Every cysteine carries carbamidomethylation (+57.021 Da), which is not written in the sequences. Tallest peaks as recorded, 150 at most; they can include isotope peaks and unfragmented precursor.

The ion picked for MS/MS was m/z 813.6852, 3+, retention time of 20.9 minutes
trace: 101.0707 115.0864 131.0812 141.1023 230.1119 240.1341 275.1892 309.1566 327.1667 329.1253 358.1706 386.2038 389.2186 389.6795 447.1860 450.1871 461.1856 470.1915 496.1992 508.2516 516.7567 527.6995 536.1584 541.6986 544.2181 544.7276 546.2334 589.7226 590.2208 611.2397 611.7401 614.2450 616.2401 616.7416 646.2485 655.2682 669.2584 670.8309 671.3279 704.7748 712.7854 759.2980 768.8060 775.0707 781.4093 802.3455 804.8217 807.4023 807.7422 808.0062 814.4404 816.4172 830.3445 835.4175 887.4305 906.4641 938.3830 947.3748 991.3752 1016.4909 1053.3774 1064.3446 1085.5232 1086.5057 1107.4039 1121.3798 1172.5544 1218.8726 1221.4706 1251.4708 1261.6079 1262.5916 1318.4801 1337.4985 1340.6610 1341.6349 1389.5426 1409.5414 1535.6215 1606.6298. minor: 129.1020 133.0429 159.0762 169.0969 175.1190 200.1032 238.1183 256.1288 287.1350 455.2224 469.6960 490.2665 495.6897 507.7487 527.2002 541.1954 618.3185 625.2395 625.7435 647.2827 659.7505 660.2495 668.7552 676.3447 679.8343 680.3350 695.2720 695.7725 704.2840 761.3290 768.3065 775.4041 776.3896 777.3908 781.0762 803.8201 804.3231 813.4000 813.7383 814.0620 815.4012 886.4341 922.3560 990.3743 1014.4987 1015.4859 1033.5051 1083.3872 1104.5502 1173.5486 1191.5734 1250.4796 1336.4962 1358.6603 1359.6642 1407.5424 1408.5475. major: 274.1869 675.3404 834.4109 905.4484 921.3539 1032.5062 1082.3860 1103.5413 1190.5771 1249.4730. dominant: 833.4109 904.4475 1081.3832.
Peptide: KEQCTGGCCPASAQAGTGQTDVR
Estimated probability: 0.99
Mods: only the fixed ones
Molecular formula: C93H155N33O38S3
Calculated mass: 2438.0373 Da
Bonds covered: 19 of 22
Taxon: Homo sapiens
Observed mass: 2438.034 Da
Residues whose order the peaks leave open: K1-Q3
Matched peaks: 833.4109 -> y8, 904.4475 -> y9, 1081.3832 -> b9, 1032.5062 -> y10, 834.4109 -> y8 iso1, 1190.5771 -> y12, 905.4484 -> y9 iso1, 1103.5413 -> y11, 274.1869 -> y2, 675.3404 -> y6, 1082.3860 -> b9 iso1, 1249.4730 -> b11, 921.3539 -> b8, 776.3896 -> y7, 133.0429 -> immonium C(cam), 1033.5051 -> y10 iso1, 679.8343 -> y14^2+, 1191.5734 -> y12 iso1, 1104.5502 -> y11 iso1, 1407.5424 -> b13, 1358.6603 -> y14, 238.1183 -> int. PAS-H2O, 803.8201 -> b15^2+, 541.1954 -> b9^2+, 804.3231 -> b15^2+ iso1, 660.2495 -> b12-NH3^2+, 256.1288 -> int. PAS, 1359.6642 -> y14 iso1, 1250.4796 -> b11 iso1, 625.2395 -> b11^2+, 1408.5475 -> b13 iso1, 1015.4859 -> y10-NH3, 668.7552 -> b12^2+, 695.2720 -> b13-H2O^2+, 200.1032 -> int. AQ, 761.3290 -> b7, 1336.4962 -> b12, 659.7505 -> b12-H2O^2+, 680.3350 -> y14^2+ iso1, 455.2224 -> int. PASAQ, 1173.5486 -> y12-NH3, 704.2840 -> b13^2+, 175.1190 -> y1, 647.2827 -> b5, 922.3560 -> b8 iso1, 625.7435 -> b11^2+ iso1, 815.4012 -> y8-H2O, 169.0969 -> int. PA, 676.3447 -> y6 iso1, 1083.3872 -> b9 iso2, 490.2665 -> y4, 768.3065 -> b14^2+, 886.4341 -> y9-H2O, 287.1350 -> int. SAQ, 507.7487 -> y10-H2O^2+, 618.3185 -> y5, 695.7725 -> b13-H2O^2+ iso1, 777.3908 -> y7 iso1, 1014.4987 -> y10-H2O, 159.0762 -> int. TG, 546.2334 -> b4, 1261.6079 -> y13, 759.2980 -> b14-H2O^2+, 669.2584 -> b12^2+ iso1, 541.6986 -> b9^2+ iso1, 1172.5544 -> y12-H2O, 589.7226 -> b10^2+, 101.0707 -> immonium Q, 516.7567 -> y10^2+, 768.8060 -> b14^2+ iso1, 1086.5057 -> y11-NH3, 808.0062 -> p-NH3^3+, 386.2038 -> b3, 508.2516 -> y10-H2O^2+ iso1, 230.1119 -> int. QT, 141.1023 -> int. PA-CO, 1337.4985 -> b12 iso1, 1318.4801 -> b12-H2O, 1389.5426 -> b13-H2O, 329.1253 -> int. CPA, 389.2186 -> y3, 358.1706 -> int. ASAQ, 671.3279 -> y14-NH3^2+, 1535.6215 -> b14, 1340.6610 -> y14-H2O, 887.4305 -> y9-H2O iso1, 804.8217 -> b15^2+ iso2, 327.1667 -> int. PASA, 670.8309 -> y14-H2O^2+, 1016.4909 -> y10-NH3 iso1, 275.1892 -> y2 iso1, 590.2208 -> b10^2+ iso1, 835.4175 -> y8 iso2, 1064.3446 -> b9-NH3, 461.1856 -> b8^2+, 131.0812 -> int. TG-CO, 1085.5232 -> y11-H2O, 616.7416 -> b11-H2O^2+ iso1, 240.1341 -> b2-H2O, 1341.6349 -> y14-NH3, 1409.5414 -> b13 iso2, 616.2401 -> b11-H2O^2+, 1606.6298 -> b15

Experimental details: The sample was obtained from Homo sapiens. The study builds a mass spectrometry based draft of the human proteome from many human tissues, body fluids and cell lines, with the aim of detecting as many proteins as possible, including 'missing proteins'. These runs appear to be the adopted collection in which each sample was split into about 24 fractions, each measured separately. Peptides were fragmented with HCD.